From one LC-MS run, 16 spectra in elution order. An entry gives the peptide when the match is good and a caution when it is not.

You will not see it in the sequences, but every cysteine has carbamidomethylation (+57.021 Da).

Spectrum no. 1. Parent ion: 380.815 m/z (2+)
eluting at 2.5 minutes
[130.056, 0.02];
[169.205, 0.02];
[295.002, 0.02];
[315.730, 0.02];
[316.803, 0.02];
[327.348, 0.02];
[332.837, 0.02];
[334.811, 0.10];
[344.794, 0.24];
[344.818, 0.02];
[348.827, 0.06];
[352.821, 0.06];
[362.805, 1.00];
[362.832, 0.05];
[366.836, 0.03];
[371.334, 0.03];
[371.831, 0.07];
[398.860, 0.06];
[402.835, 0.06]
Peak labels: none
Interpretation: none found
Neutral mass: 759.615 Da

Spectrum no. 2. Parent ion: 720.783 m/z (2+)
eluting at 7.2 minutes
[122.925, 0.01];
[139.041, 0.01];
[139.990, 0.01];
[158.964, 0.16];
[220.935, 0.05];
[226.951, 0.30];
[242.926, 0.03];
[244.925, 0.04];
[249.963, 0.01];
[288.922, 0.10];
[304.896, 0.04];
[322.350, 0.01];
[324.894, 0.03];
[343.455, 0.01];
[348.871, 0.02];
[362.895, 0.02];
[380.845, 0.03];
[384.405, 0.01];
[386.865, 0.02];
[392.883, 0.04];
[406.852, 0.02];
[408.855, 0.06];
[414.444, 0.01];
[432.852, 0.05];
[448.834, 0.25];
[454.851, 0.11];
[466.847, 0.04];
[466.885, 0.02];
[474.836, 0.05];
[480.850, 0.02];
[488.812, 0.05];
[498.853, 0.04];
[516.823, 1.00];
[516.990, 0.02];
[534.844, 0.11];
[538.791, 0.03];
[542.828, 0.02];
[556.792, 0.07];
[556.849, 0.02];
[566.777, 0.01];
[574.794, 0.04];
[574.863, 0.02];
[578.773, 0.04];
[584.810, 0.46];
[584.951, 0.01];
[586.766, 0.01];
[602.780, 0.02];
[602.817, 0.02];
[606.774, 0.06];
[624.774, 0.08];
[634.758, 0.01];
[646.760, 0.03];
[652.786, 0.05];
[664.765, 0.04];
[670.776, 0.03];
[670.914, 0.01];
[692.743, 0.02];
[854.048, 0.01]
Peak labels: none
Interpretation: unknown
Neutral mass: 1439.551 Da

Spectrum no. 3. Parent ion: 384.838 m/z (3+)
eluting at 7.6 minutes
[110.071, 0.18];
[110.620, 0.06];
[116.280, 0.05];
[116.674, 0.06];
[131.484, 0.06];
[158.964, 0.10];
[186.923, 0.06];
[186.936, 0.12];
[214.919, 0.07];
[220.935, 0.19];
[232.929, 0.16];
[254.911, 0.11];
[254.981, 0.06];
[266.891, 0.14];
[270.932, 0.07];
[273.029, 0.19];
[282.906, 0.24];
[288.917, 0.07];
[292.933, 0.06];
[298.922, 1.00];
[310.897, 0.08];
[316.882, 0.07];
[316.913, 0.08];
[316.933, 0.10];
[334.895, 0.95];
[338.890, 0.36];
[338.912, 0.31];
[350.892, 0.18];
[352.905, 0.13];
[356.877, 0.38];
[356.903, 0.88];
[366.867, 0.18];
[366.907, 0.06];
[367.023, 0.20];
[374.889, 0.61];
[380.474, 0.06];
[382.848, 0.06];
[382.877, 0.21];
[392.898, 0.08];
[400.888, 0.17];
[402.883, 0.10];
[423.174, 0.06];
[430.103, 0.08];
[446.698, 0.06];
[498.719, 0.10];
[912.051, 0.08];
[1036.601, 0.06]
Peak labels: none
Interpretation: unassigned
Neutral mass: 1151.492 Da

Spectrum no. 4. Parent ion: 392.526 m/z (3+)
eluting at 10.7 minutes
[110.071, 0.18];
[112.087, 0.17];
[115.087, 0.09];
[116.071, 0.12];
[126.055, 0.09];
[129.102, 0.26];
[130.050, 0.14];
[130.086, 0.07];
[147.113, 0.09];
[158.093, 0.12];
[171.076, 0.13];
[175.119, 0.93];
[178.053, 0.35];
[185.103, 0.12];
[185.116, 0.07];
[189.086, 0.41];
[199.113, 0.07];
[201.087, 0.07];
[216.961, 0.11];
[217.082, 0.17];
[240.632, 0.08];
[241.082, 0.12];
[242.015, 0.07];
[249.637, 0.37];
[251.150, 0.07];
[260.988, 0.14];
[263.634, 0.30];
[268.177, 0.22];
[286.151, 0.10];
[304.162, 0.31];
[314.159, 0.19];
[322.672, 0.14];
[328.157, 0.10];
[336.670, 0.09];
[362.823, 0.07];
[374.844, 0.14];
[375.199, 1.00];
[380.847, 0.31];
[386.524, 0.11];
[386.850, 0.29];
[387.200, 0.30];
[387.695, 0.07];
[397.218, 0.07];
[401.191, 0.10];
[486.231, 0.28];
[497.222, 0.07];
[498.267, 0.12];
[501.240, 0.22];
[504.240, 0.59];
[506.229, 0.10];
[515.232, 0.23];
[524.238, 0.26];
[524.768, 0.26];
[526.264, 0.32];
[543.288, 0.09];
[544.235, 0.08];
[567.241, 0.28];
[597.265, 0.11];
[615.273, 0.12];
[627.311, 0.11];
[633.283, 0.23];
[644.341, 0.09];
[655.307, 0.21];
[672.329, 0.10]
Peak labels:
m/z 175.119: y1 +R
m/z 304.162: y2 +E
m/z 375.199: y3 +A
m/z 504.240: y4 +E
m/z 633.283: y5 +E
m/z 524.238: y8(2+) +REE
m/z 543.288: b4
m/z 672.329: b5 +E
m/z 336.670: b5(2+)
m/z 401.191: b6(2+) +E
m/z 158.093: y1-NH3
m/z 286.151: y2-H2O
m/z 486.231: y4-H2O
m/z 615.273: y5-H2O
m/z 515.232: y8-H2O(2+)
m/z 268.177: b2-NH3
m/z 397.218: b3-NH3
m/z 199.113: b3-NH3(2+)
m/z 526.264: b4-NH3
m/z 263.634: b4-NH3(2+)
m/z 655.307: b5-NH3
m/z 328.157: b5-NH3(2+)
m/z 644.341: a5
m/z 386.524: precursor-H2O(3+)
m/z 386.850: precursor-NH3(3+)
m/z 201.087: internal-EA
m/z 544.235: internal-REEE
m/z 112.087: imm R-NH3
Interpretation: KREEEEAER (0.98)
Molecular formula: C46H78N16O20 | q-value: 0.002 | Neutral mass: 1174.556 Da

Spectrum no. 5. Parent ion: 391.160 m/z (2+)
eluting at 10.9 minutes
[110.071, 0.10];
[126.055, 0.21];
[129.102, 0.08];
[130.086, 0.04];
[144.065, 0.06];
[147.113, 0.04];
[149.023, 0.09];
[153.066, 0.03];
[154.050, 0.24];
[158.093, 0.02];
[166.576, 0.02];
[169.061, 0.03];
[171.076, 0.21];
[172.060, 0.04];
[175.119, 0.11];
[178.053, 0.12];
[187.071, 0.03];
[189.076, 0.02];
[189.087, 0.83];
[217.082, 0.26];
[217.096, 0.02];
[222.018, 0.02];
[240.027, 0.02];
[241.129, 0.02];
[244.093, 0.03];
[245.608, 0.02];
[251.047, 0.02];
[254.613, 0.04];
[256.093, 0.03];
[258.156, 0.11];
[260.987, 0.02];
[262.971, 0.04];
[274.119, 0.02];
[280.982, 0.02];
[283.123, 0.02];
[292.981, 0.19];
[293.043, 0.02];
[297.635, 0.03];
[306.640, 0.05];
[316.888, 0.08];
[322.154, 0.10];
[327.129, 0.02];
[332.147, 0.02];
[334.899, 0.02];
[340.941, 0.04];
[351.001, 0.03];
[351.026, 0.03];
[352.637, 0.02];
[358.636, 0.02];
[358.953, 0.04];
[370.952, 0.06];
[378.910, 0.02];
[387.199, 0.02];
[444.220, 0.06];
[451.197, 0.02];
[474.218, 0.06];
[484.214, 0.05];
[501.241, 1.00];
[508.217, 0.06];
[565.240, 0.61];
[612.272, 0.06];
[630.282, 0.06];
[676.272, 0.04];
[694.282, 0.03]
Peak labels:
m/z 175.119: y1 +R
m/z 322.154: y2 +M(+15.99)
m/z 451.197: y3 +E
m/z 508.217: y4 +G
m/z 254.613: y4(2+)
m/z 565.240: y5 +G
m/z 283.123: y5(2+)
m/z 694.282: y6 +E
m/z 217.082: b2 +SE
m/z 158.093: y1-NH3
m/z 258.156: y2-CH4SO
m/z 387.199: y3-CH4SO
m/z 444.220: y4-CH4SO
m/z 245.608: y4-H2O(2+)
m/z 501.241: y5-CH4SO
m/z 274.119: y5-H2O(2+)
m/z 630.282: y6-CH4SO
m/z 676.272: y6-H2O
m/z 256.093: b3-H2O
m/z 189.087: a2
m/z 244.093: internal-EGG
Interpretation: SEGGEM(+15.99)R (0.95)
Molecular formula: C28H48N10O14S | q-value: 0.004 | Neutral mass: 780.305 Da

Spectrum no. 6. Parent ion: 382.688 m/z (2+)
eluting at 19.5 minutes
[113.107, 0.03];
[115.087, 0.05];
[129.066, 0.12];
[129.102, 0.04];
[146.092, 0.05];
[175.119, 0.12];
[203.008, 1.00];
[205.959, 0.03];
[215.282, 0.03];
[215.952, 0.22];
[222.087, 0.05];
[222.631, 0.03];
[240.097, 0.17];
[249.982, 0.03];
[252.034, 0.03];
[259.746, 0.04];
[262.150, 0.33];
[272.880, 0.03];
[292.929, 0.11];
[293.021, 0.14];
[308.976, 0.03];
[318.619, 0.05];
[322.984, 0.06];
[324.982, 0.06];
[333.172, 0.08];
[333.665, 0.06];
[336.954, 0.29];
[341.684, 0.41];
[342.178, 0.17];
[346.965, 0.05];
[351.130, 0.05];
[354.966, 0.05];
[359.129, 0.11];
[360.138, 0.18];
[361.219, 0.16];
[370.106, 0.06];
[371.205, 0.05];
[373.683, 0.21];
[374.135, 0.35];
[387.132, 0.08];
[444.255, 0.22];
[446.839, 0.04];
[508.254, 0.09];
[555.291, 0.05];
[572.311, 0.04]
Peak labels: none
Interpretation: no confident match
Neutral mass: 763.361 Da

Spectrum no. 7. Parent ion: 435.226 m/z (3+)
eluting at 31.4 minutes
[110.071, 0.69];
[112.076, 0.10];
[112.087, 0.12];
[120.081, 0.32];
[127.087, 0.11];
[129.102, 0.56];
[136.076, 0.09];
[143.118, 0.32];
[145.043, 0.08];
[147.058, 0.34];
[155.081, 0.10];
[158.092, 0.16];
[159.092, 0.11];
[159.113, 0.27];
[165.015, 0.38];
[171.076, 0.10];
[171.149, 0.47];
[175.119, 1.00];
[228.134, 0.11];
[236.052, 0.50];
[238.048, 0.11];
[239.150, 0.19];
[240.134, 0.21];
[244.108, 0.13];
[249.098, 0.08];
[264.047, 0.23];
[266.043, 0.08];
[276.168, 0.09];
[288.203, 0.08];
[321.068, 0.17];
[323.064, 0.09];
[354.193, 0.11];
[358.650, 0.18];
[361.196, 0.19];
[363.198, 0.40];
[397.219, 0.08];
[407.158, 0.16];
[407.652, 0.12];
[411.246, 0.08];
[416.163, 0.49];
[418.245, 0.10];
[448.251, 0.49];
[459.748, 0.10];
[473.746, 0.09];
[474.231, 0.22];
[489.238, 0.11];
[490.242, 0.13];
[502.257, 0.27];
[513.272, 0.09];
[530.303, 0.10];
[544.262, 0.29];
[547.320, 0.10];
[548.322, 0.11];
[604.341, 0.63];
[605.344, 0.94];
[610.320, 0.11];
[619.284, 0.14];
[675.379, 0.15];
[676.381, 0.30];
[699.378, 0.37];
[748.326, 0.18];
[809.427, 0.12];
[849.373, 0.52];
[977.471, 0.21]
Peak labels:
m/z 175.119: y1 +R
m/z 361.196: y2 +W
m/z 490.242: y3 +E
m/z 619.284: y4 +E
m/z 748.326: y5 +E
m/z 849.373: y6 +T
m/z 977.471: y7 +K
m/z 489.238: y7(2+)
m/z 158.092: y1-NH3
m/z 544.262: y8-H2O(2+)
m/z 171.149: a2
m/z 112.087: imm R-NH3
m/z 159.092: imm W
Interpretation: VVQKTEEEWR (0.99)
Molecular formula: C57H90N16O19 | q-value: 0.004 | Neutral mass: 1302.656 Da

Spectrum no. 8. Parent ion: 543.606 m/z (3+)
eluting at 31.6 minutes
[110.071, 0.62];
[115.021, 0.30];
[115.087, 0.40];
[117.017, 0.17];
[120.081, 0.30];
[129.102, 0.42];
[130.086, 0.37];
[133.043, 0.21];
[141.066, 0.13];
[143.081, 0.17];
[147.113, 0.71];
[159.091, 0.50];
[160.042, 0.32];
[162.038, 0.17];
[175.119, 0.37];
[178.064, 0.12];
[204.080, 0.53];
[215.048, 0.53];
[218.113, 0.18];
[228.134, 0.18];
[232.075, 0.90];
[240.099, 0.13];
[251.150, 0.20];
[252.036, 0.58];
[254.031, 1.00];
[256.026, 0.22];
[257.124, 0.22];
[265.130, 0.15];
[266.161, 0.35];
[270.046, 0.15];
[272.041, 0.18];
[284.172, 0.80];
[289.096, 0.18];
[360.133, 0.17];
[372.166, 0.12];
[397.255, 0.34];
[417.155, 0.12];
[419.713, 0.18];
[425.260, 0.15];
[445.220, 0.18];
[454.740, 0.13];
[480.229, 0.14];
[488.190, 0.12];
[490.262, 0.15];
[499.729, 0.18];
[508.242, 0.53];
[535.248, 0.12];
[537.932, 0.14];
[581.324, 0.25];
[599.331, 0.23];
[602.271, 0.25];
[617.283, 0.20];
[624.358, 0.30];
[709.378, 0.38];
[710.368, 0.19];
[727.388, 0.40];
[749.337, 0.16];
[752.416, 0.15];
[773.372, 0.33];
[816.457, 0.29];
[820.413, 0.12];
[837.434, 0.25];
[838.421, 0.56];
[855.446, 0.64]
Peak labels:
m/z 175.119: y1 +R
m/z 425.260: y3 +HL
m/z 624.358: y5 +AQ
m/z 752.416: y6 +Q
m/z 602.271: b4
m/z 749.337: b5 +F
m/z 133.043: a1
m/z 537.932: precursor-NH3(3+)
m/z 110.071: imm H
m/z 120.081: imm F
Interpretation: CRREFQQAQHLR (0.65)
Neutral mass: 1627.796 Da

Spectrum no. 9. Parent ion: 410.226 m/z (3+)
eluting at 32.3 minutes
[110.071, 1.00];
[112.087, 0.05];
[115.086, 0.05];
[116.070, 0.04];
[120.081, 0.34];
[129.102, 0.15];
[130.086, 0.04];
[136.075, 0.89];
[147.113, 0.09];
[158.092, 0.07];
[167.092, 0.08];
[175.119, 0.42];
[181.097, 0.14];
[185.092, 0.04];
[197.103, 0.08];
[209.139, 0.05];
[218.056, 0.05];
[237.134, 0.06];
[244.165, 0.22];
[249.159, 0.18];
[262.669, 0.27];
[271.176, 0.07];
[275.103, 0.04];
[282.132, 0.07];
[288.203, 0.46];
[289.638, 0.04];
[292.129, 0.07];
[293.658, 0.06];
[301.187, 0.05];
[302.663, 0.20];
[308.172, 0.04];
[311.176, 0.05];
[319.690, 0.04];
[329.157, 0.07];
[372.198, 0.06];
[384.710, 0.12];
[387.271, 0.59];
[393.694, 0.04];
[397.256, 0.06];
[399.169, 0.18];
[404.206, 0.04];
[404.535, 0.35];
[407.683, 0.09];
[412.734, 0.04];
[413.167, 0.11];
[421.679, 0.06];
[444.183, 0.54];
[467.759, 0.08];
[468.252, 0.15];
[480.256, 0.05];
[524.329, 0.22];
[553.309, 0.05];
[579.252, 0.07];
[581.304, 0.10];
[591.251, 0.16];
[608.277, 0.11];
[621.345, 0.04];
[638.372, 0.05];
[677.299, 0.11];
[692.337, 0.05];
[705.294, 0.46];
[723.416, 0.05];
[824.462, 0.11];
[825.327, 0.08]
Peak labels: none
Interpretation: unidentified
Neutral mass: 1227.656 Da

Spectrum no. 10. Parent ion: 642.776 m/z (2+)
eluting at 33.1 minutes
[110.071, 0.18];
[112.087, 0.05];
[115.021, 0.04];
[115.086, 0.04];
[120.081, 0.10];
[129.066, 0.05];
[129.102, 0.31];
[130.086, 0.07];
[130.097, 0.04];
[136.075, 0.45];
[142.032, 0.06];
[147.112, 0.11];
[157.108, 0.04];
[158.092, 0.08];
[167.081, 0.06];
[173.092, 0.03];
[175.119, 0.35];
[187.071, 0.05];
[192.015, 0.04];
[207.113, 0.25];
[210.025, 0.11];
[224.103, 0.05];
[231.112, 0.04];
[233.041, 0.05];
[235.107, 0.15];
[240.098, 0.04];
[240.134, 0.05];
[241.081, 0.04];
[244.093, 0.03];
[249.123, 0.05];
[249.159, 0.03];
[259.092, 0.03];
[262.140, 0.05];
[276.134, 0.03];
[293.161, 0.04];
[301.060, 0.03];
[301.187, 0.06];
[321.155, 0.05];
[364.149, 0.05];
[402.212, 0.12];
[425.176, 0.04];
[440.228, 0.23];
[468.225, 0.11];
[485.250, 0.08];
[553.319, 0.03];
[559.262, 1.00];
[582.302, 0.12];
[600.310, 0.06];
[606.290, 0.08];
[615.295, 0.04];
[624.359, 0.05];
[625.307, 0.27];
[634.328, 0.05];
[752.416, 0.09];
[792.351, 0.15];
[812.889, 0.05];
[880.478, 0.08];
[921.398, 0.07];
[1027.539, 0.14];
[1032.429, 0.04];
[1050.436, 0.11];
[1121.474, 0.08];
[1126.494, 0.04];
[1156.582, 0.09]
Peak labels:
m/z 147.112: y1 +K
m/z 262.140: y2 +D
m/z 606.290: y6
m/z 792.351: y8 +GE
m/z 921.398: y9 +E
m/z 1050.436: y10 +E
m/z 1121.474: y11 +A
m/z 235.107: b2 +YA
m/z 364.149: b3 +E
m/z 129.102: y1-H2O
m/z 130.086: y1-NH3
m/z 1032.429: y10-H2O
m/z 207.113: a2
m/z 244.093: internal-GEG
m/z 136.075: imm Y
Interpretation: YAEEGEGGMVDK (0.98)
Molecular formula: C53H81N13O22S | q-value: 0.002 | Neutral mass: 1283.537 Da

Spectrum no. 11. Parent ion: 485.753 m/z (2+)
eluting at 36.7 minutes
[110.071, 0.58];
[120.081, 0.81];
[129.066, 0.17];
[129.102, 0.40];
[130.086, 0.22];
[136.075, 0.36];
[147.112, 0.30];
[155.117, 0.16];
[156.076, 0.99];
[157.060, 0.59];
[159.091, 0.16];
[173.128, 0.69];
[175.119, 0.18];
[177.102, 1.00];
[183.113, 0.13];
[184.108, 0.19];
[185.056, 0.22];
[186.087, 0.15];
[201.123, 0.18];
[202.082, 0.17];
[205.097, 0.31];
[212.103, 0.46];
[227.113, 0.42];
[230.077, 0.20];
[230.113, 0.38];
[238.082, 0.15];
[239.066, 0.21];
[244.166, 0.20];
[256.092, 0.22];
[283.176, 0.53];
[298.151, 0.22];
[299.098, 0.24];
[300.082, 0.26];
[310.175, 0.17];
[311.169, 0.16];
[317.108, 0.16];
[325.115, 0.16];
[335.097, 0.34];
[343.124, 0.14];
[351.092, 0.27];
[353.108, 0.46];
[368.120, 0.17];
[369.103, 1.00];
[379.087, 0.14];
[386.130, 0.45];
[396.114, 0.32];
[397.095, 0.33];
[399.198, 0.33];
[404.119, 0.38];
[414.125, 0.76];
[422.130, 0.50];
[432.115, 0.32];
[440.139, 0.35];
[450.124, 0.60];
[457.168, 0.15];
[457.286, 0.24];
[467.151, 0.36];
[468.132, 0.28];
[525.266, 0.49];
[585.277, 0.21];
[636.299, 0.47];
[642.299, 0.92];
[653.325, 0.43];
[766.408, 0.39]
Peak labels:
m/z 147.112: y1 +K
m/z 310.175: y2 +Y
m/z 525.266: y5 +GSA
m/z 653.325: y6 +Q
m/z 766.408: y7 +I
m/z 205.097: b2 +GF
m/z 129.102: y1-H2O
m/z 130.086: y1-NH3
m/z 636.299: y6-NH3
m/z 177.102: a2
m/z 120.081: imm F
m/z 136.075: imm Y
Interpretation: GFIQGSAYK (0.90)
Molecular formula: C45H67N11O13 | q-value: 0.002 | Neutral mass: 969.491 Da

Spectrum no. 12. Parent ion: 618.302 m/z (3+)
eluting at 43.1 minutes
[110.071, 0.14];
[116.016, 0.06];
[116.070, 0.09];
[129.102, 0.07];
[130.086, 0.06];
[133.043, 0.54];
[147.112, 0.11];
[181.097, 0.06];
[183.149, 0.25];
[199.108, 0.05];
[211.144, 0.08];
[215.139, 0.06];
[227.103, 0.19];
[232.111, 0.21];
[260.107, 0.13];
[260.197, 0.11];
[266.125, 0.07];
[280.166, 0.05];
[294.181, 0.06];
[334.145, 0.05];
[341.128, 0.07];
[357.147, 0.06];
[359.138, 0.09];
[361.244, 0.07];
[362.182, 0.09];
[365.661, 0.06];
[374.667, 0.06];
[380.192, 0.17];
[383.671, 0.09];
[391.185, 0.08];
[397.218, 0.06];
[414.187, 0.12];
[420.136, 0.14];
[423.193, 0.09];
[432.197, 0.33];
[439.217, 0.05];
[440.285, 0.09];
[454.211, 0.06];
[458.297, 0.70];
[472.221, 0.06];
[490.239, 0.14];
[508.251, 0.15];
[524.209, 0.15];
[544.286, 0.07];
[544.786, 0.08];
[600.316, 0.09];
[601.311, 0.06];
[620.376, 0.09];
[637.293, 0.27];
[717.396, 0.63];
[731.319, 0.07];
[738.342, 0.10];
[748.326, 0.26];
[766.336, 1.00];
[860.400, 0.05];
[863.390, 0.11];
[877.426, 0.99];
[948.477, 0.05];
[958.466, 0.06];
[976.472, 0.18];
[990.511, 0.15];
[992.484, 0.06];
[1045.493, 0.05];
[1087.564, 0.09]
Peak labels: none
Interpretation: no reliable match
Neutral mass: 1851.884 Da

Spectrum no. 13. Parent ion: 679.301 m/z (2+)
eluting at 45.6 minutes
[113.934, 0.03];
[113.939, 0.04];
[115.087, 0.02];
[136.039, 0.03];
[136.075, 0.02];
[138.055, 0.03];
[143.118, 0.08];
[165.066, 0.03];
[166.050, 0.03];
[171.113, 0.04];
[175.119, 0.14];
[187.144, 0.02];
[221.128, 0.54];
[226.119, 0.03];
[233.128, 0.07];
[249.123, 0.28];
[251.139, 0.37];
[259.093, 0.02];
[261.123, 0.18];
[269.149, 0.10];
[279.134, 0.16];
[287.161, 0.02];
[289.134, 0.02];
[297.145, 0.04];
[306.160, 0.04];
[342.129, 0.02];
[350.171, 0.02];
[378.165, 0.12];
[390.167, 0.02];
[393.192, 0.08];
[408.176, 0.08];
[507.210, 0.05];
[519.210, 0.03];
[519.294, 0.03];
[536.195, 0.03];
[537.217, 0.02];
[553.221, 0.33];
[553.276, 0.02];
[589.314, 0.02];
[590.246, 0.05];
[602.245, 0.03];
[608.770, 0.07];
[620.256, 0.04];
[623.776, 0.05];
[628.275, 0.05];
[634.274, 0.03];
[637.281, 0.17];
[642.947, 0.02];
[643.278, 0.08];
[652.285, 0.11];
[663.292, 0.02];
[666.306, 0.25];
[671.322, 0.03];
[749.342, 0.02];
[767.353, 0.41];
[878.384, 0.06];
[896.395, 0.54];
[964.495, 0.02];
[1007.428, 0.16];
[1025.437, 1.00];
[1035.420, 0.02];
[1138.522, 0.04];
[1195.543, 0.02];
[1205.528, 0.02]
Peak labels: none
Interpretation: unidentified
Neutral mass: 1356.587 Da

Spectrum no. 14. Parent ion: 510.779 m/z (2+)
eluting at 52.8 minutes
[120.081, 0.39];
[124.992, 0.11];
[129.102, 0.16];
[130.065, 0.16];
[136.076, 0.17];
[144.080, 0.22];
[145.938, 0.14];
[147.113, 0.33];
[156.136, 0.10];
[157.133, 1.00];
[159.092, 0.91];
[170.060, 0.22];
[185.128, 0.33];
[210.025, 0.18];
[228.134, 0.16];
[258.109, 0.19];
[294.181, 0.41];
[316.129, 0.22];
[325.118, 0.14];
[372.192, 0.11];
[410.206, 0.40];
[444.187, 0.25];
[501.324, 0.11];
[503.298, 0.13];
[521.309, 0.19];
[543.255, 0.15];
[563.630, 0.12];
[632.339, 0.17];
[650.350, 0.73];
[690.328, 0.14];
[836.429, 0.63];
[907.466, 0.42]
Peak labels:
m/z 147.113: y1 +K
m/z 294.181: y2 +F
m/z 521.309: y4 +QV
m/z 650.350: y5 +E
m/z 836.429: y6 +W
m/z 907.466: y7 +A
m/z 185.128: b2 +LA
m/z 129.102: y1-H2O
m/z 503.298: y4-H2O
m/z 632.339: y5-H2O
m/z 410.206: y6-NH3(2+)
m/z 157.133: a2
m/z 228.134: internal-QV
m/z 258.109: internal-EQ
m/z 316.129: internal-WE
m/z 444.187: internal-WEQ
m/z 543.255: internal-WEQV
m/z 120.081: imm F
m/z 159.092: imm W
Interpretation: LAWEQVFK (0.98)
Molecular formula: C50H73N11O12 | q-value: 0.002 | Neutral mass: 1019.543 Da

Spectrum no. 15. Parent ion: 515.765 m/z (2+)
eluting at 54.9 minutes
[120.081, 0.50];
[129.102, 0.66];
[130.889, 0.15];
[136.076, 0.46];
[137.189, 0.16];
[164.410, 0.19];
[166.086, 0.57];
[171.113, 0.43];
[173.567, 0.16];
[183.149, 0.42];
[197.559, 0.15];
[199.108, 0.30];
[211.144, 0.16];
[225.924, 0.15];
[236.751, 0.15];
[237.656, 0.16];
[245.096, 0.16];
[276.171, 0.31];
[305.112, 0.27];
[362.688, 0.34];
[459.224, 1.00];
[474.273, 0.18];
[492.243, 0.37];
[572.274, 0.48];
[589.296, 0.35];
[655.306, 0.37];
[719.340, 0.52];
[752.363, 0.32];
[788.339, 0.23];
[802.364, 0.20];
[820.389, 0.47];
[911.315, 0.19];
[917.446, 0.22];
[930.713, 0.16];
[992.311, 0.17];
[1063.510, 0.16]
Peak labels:
m/z 166.086: y1 +F
m/z 572.274: y4 +KDY
m/z 719.340: y5 +F
m/z 820.389: y6 +T
m/z 917.446: y7 +P
m/z 459.224: y7(2+)
m/z 211.144: b2 +LP
m/z 183.149: a2
m/z 171.113: internal-PT-CO
m/z 199.108: internal-PT
m/z 276.171: internal-FK
m/z 474.273: internal-PTFK
m/z 492.243: internal-TFKD
m/z 589.296: internal-PTFKD
m/z 752.363: internal-PTFKDY
m/z 120.081: imm F
m/z 136.076: imm Y
Interpretation: LPTFKDYF (0.90)
Molecular formula: C52H71N9O13 | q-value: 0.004 | Neutral mass: 1029.515 Da

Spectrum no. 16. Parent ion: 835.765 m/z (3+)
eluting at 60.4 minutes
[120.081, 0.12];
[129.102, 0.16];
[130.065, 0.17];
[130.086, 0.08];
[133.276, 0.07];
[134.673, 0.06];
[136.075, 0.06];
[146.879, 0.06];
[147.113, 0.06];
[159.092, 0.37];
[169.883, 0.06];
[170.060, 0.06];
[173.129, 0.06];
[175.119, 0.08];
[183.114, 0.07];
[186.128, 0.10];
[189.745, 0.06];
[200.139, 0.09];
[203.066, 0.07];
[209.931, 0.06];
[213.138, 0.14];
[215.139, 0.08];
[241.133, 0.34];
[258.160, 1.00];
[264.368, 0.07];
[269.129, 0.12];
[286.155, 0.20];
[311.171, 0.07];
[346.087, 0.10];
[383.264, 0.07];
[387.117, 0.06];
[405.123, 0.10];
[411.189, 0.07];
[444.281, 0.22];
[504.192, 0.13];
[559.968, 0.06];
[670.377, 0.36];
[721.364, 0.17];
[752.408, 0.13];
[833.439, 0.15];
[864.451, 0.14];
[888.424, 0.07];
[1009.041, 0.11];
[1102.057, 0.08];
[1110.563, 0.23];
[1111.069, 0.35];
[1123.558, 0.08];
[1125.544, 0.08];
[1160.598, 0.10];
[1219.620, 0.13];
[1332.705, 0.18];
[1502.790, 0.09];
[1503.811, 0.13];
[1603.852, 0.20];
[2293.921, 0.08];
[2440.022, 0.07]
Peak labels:
m/z 147.113: y1 +K
m/z 444.281: y4 +PSL
m/z 670.377: y6 +PE
m/z 833.439: y7 +Y
m/z 1219.620: y10 +EEK
m/z 1332.705: y11 +L
m/z 1603.852: y14 +TGI
m/z 1110.563: y20(2+)
m/z 286.155: b2 +WV
m/z 129.102: y1-H2O
m/z 130.086: y1-NH3
m/z 1102.057: y20-NH3(2+)
m/z 258.160: a2
m/z 203.066: internal-SD
m/z 215.139: internal-IT
m/z 405.123: internal-SDSD
m/z 411.189: internal-PEPS
m/z 136.075: imm Y
m/z 159.092: imm W
m/z 1111.069: y20(2+)+i
Interpretation: WVSDSDVITGILEEKYPEPSLK (0.90)
Molecular formula: C114H177N25O38 | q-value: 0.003 | Neutral mass: 2504.273 Da

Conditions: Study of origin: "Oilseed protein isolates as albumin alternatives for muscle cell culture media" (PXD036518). The sample: organism: Brassica napus; material: rapeseed protein isolate; extract: alkaline extraction, acid precipitation, soluble at pH 7.2, ultrafiltration 3 kDa. Enzyme: trypsin. Precursors were fragmented using HCD; instrument: Orbitrap Exploris 480.